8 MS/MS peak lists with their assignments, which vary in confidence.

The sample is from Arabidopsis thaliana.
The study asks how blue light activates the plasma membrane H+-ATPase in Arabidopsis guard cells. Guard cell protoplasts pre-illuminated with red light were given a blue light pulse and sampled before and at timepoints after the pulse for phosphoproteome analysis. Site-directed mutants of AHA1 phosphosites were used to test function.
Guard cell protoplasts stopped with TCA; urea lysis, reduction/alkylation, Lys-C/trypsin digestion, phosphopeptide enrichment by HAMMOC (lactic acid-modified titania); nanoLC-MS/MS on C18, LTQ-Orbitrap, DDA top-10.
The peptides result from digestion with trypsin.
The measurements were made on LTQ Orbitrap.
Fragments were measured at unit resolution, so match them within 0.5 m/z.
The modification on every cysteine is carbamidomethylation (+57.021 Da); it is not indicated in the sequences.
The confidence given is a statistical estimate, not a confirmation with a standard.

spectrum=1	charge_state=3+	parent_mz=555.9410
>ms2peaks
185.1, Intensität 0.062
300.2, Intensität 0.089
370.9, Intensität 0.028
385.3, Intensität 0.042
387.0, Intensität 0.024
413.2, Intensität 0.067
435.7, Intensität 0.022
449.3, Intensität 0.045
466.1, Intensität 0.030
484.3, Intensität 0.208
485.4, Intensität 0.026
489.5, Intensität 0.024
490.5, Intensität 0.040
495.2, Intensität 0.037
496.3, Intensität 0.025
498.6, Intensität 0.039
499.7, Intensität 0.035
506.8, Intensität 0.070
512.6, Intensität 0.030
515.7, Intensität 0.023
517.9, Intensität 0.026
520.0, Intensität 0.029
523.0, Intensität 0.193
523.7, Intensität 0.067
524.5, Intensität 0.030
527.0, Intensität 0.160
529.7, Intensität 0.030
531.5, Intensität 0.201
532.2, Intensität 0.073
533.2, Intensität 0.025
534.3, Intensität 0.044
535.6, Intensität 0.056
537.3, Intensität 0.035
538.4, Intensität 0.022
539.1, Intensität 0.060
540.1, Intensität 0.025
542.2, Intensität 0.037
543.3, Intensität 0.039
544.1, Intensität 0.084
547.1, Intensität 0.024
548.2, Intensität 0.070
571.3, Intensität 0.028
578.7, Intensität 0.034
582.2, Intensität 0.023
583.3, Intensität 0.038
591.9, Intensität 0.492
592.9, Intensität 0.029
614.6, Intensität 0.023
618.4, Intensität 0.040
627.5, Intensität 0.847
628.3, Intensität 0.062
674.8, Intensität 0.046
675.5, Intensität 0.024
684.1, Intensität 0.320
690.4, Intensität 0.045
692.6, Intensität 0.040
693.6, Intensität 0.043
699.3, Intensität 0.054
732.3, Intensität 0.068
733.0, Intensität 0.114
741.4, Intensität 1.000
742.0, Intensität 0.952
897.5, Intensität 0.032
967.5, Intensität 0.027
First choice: ALDLASKPEGTGT[+79.9663]PTK, 80%; else ALDLASKPEGTGTPT[+79.9663]K, 15%
Peak labels (top candidate):
741.4 → y7 or y14²⁺
627.5 → y12²⁺
591.9 → y11²⁺
684.1 → y6 or y13²⁺
484.3 → b5 or y9²⁺
300.2 → b3
548.2 → y10²⁺
413.2 → b4
185.1 → b2
699.3 → b7
571.3 → b6
967.5 → y9

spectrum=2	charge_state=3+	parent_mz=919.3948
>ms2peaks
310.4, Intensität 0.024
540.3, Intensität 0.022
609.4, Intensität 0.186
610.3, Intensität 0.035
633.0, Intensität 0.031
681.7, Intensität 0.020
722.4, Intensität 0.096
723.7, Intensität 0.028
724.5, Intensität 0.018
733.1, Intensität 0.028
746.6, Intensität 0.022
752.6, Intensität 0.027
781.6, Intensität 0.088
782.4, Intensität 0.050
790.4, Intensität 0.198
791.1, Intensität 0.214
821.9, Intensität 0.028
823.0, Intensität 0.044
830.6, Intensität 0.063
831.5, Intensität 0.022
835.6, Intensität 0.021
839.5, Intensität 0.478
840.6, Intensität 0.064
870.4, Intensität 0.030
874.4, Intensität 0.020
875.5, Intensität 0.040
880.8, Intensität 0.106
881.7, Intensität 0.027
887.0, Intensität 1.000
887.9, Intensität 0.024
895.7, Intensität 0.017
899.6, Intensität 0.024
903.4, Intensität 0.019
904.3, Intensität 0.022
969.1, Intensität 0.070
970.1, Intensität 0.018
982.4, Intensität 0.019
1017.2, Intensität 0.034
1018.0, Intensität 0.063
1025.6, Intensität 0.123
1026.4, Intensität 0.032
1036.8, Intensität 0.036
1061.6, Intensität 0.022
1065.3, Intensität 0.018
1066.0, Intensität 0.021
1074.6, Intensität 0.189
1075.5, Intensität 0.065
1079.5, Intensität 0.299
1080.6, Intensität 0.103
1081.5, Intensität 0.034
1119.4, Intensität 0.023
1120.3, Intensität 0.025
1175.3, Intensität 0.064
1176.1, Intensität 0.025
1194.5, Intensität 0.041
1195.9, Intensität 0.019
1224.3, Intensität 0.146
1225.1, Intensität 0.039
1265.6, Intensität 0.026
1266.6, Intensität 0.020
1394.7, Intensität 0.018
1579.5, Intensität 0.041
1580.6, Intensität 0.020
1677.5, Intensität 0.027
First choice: SS[+79.9663]DNDSNRYKDEADPFLIPSDYK, 45%; else S[+79.9663]SDNDSNRYKDEADPFLIPSDYK, 25%; else SSDNDS[+79.9663]NRYKDEADPFLIPSDYK, 20%
Peak labels (top candidate):
887.0 → p-H3PO4³⁺
839.5 → b14²⁺
1079.5 → y9 or y18²⁺
790.4 → b14-H3PO4²⁺
1074.6 → b18²⁺
609.4 → y5
1224.3 → b21²⁺
1025.6 → b18-H3PO4²⁺
722.4 → y6
781.6 → b13²⁺
969.1 → b17-H3PO4²⁺
1175.3 → b21-H3PO4²⁺
1018.0 → b17²⁺
1579.5 → b14-H3PO4
610.3 → y5 M+1
633.0 → b11-H3PO4²⁺
733.1 → b13-H3PO4²⁺
1677.5 → b14
1265.6 → y11
310.4 → y2
1119.4 → b9
540.3 → y9²⁺
1061.6 → y9-H2O
835.6 → y7
1266.6 → y11 M+1
1580.6 → b14-H3PO4 M+1
1394.7 → y12

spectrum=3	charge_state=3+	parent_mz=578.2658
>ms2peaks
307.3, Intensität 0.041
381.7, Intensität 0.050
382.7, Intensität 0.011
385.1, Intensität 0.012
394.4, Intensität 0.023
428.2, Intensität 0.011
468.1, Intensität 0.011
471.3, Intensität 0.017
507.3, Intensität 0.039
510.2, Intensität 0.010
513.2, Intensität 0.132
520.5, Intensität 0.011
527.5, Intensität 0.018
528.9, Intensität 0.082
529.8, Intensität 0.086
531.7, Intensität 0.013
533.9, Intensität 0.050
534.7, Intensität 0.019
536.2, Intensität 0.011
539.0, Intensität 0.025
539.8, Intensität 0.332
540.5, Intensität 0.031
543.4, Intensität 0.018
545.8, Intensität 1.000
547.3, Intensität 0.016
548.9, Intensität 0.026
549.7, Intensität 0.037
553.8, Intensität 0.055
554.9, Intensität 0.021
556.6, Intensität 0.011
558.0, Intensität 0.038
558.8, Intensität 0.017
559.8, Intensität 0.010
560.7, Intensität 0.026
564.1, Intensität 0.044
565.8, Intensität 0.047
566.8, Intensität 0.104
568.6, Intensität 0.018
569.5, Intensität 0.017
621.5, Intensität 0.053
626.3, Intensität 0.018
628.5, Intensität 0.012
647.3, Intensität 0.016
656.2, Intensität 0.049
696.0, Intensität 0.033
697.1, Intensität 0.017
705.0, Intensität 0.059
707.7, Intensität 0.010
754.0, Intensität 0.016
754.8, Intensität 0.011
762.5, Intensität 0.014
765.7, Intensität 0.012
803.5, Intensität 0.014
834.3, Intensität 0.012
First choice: KPVS[+79.9663]PSQS[+79.9663]PTGFGKR, 80%; else KPVS[+79.9663]PS[+79.9663]QSPTGFGKR, 15%
Peak labels (top candidate):
545.8 → p-H3PO4³⁺
705.0 → y12²⁺
621.5 → y11²⁺
381.7 → y7²⁺
507.3 → y4

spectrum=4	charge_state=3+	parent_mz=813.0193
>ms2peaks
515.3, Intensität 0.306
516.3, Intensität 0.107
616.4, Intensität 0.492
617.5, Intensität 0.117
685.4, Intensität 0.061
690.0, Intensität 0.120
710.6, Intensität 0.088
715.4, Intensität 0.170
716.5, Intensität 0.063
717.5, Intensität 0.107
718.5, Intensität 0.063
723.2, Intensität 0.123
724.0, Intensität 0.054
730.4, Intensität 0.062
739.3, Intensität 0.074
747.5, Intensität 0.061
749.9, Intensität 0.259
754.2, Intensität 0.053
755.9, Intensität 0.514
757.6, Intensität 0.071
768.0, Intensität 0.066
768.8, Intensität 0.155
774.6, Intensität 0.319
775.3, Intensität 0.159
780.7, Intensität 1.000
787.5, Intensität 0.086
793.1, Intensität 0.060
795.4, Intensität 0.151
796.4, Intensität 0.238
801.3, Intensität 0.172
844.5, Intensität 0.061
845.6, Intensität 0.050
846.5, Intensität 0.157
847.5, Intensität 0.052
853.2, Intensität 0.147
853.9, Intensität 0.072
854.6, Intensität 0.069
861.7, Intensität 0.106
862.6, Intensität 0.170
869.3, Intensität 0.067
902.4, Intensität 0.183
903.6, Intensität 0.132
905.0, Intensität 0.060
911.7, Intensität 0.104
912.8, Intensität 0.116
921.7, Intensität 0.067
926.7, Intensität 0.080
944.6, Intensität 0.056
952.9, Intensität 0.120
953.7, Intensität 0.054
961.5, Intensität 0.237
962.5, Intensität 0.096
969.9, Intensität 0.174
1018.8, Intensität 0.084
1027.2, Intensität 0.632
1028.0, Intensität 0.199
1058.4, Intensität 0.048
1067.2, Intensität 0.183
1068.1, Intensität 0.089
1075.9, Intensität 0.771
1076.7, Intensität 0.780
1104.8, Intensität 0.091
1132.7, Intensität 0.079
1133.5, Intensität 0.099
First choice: ATNPDSNGSSHGT[+79.9663]GLDMVTPVSGR, 40%; else ATNPDSNGSS[+79.9663]HGTGLDMVTPVSGR, 30%; else ATNPDSNGS[+79.9663]SHGTGLDMVTPVSGR, 15%; else ATNPDS[+79.9663]NGSSHGTGLDMVTPVSGR, 10%
Peak labels (top candidate):
780.7 → p-H3PO4³⁺
1075.9 → y21²⁺
1027.2 → y21-H3PO4²⁺ or y20²⁺
755.9 → y22³⁺
616.4 → y6
515.3 → y5
796.4 → b16²⁺
961.5 → y9
902.4 → b18-H2O²⁺
969.9 → y19²⁺
715.4 → y7
862.6 → b18-H3PO4²⁺
846.5 → y8
690.0 → b15-H3PO4²⁺
952.9 → b19-H2O²⁺
617.5 → y6 M+1
516.3 → y5 M+1
911.7 → b18²⁺
962.5 → y9 M+1
787.5 → b16-H2O²⁺
926.7 → y18²⁺
869.3 → y17²⁺
716.5 → y7 M+1
747.5 → b16-H3PO4²⁺
844.5 → b9
847.5 → y8 M+1

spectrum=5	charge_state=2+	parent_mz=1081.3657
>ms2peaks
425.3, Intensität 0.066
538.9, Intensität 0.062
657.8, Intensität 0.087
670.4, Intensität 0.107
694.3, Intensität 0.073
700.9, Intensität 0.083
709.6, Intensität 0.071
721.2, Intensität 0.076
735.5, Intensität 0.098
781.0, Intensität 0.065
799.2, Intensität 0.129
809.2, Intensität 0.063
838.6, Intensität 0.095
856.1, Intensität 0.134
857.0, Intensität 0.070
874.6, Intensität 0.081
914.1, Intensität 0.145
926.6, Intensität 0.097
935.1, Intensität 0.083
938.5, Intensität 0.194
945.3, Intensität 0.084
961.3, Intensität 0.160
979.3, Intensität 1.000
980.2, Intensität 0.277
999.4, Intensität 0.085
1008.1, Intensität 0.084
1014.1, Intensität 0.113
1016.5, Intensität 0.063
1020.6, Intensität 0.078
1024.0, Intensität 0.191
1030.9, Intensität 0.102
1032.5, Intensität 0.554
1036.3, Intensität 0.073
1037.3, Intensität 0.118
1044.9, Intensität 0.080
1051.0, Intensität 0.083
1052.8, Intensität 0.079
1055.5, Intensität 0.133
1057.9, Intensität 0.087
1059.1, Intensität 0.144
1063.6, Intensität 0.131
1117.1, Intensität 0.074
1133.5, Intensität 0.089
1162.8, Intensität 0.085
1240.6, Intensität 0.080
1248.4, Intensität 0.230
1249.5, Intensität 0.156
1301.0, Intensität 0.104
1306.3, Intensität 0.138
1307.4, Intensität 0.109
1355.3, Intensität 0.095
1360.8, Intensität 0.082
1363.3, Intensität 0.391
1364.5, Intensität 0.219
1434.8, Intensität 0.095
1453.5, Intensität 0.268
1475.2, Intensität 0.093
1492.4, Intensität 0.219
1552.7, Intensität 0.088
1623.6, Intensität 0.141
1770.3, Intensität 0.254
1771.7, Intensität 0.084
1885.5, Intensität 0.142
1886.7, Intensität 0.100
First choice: EES[+79.9663]DEEDYGGDFGLFDEE, 99%
PTMs: phosphorylation on S3
Share of listed intensity explained: 59%
Peak labels:
979.3 → b8-H3PO4
1032.5 → p-H3PO4²⁺
1363.3 → y12
980.2 → b8-H3PO4 M+1
1453.5 → b12
1770.3 → b15
1248.4 → y11
1364.5 → y12 M+1
1492.4 → y13
1249.5 → y11 M+1
914.1 → b7
1059.1 → b8-H2O
1885.5 → b16
1623.6 → b14
1306.3 → b11
856.1 → y7
799.2 → b6
1307.4 → b11 M+1
1886.7 → b16 M+1
1355.3 → b12-H3PO4
700.9 → b6-H3PO4
1117.1 → b9-NH3
1036.3 → b9-H3PO4
857.0 → y7 M+1
781.0 → b6-H2O
538.9 → y4

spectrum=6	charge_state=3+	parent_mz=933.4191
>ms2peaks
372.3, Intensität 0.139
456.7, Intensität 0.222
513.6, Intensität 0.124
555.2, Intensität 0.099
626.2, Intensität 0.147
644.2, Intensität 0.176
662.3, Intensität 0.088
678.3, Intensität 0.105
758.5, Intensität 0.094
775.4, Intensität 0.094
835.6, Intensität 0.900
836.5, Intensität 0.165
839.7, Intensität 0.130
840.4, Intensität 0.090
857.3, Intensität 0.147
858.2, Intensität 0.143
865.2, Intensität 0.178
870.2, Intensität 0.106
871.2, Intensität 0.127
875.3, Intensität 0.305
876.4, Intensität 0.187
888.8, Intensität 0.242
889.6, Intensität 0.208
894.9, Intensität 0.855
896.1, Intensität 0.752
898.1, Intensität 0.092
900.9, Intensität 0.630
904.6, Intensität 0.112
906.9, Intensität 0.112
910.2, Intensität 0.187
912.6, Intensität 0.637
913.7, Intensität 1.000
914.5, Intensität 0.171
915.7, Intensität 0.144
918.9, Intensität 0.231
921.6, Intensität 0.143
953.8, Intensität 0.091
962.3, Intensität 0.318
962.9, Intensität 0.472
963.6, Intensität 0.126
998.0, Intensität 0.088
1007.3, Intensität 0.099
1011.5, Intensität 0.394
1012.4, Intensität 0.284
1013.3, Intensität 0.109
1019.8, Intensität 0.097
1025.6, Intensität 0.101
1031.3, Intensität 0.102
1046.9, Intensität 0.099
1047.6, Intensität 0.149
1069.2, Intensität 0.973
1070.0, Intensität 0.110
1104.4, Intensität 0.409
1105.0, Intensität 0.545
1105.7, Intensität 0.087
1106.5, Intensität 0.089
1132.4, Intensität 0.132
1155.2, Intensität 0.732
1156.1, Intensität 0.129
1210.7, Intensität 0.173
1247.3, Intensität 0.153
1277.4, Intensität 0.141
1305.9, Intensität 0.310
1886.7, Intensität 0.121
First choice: TSGDETANVSS[+79.9663]PSMAEELPEQSVPKK, 90%
PTMs: phosphorylation on S11
Share of listed intensity explained: 58%
Peak labels:
913.7 → y17-H3PO4²⁺
1069.2 → y19²⁺
835.6 → y15²⁺
894.9 → b18-H3PO4²⁺
1155.2 → y21²⁺
912.6 → y8
900.9 → p-H3PO4³⁺
1104.4 → y20²⁺
962.3 → b10 or y17²⁺
1305.9 → y24²⁺
875.3 → b9
918.9 → y16²⁺
456.7 → y8²⁺
876.4 → b9 M+1
644.2 → b7-H2O
1210.7 → y22-H2O²⁺
857.3 → b9-H2O
1277.4 → y23²⁺ or b25-H3PO4²⁺
372.3 → y3
513.6 → y9²⁺
1886.7 → b18
870.2 → y16-H3PO4²⁺
1031.3 → b11-H3PO4
1025.6 → y9
758.5 → b15²⁺
662.3 → b7

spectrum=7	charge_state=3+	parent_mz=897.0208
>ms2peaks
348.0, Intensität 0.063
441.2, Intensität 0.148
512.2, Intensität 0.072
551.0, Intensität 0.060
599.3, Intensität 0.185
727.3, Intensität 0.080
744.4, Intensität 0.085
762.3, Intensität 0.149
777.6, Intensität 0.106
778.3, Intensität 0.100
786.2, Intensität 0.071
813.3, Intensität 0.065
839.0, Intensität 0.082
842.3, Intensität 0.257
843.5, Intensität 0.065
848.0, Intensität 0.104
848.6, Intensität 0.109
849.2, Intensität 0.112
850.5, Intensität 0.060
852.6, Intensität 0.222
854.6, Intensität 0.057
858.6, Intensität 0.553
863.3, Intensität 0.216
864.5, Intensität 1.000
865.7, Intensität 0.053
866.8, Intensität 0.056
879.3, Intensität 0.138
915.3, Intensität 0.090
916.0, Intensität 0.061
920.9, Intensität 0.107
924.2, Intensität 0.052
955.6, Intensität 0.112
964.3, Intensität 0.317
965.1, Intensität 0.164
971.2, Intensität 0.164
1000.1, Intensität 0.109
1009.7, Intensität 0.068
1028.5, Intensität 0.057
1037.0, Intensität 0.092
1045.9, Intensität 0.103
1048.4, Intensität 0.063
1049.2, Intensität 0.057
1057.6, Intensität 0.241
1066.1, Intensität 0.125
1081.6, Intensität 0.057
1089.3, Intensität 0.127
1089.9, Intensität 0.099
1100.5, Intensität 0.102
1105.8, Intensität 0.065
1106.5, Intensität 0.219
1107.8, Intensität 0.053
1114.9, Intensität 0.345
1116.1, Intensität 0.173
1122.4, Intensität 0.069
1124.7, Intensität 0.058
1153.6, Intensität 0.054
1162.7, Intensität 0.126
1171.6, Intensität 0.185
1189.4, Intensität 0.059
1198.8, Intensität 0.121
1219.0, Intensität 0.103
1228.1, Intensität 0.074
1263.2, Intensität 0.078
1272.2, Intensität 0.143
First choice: SFLLDDASDGNES[+79.9663]GTEEDQSAFM[+15.9949]K, 65%; else SFLLDDASDGNESGT[+79.9663]EEDQSAFM[+15.9949]K, 30%
Peak labels (top candidate):
864.5 → p-H3PO4³⁺
1114.9 → y20²⁺
964.3 → b9 or y17²⁺
842.3 → y7
1057.6 → y19²⁺
863.3 → y15²⁺
1171.6 → y21²⁺
599.3 → y5
971.2 → y8
762.3 → b7
441.2 → y3
1272.2 → b23²⁺
1089.3 → b20²⁺
1066.1 → y20-H3PO4²⁺
1198.8 → b22²⁺
849.2 → b8
1000.1 → y18²⁺
920.9 → y16²⁺
777.6 → y13²⁺
1045.9 → b19²⁺
1219.0 → y22-H2O²⁺
1100.5 → y9
1037.0 → b19-H2O²⁺
915.3 → y17-H3PO4²⁺ or b17-H2O²⁺
727.3 → y6
1228.1 → y22²⁺
512.2 → y4
1122.4 → y21-H3PO4²⁺
1105.8 → y20-H2O²⁺
348.0 → b3
1048.4 → y19-H2O²⁺
1189.4 → b22-H2O²⁺
924.2 → b17²⁺

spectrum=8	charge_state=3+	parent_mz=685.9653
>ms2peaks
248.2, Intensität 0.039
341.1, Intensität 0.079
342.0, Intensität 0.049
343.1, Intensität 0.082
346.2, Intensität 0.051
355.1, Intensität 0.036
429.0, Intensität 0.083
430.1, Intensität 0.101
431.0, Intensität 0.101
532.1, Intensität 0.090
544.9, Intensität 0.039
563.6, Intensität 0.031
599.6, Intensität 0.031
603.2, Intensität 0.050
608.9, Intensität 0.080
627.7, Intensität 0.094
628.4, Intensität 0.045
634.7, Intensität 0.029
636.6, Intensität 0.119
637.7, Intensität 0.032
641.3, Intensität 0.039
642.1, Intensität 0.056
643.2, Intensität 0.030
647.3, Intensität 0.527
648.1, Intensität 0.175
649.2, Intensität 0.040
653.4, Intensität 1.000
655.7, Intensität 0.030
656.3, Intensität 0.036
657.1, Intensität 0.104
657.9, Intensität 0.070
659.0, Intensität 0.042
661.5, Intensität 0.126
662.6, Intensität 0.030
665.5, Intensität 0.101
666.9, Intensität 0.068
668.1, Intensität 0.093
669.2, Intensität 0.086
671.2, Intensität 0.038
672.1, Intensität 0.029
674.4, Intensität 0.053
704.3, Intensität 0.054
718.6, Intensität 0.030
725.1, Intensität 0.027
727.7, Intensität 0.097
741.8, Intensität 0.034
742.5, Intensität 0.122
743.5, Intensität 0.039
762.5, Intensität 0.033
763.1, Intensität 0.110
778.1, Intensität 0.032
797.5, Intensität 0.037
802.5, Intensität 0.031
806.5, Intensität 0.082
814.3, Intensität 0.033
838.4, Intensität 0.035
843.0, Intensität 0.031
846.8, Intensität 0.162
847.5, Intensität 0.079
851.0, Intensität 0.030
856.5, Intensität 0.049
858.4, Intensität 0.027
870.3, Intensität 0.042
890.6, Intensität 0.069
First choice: SLEANQVQQQQGAAASVS[+79.9663]C, 80%; else SLEANQVQQQQGAAAS[+79.9663]VSC, 20%
Peak labels (top candidate):
653.4 → p-H3PO4³⁺
647.3 → y7-H3PO4 or b12-H2O²⁺
742.5 → b7
763.1 → b15²⁺
727.7 → b14²⁺
627.7 → b11²⁺
532.1 → y4
806.5 → b16²⁺
704.3 → y8-H3PO4
603.2 → y5
743.5 → b7 M+1
248.2 → y2-H3PO4